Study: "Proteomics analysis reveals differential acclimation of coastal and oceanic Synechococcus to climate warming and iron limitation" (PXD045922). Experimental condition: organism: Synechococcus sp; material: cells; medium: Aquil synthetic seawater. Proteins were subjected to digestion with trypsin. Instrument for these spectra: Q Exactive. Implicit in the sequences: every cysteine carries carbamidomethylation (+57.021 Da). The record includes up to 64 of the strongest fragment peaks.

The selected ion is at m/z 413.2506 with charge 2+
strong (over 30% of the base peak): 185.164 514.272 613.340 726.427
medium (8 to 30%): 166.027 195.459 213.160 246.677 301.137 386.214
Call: VLVQNPR (prob. 99%)
Molecular formula: C36H64N12O10; Monoisotopic mass: 824.4868 Da; Error: -0.2 ppm; Matched intensity: 88%; Bond coverage: 4 of 6; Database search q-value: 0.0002; Order not shown by the fragments: N5-R7
Interpreted peaks:
* 185.164 = a2+
* 213.160 = b2+
* 386.214 = y3+
* 514.272 = y4+
* 613.340 = y5+
* 726.427 = y6+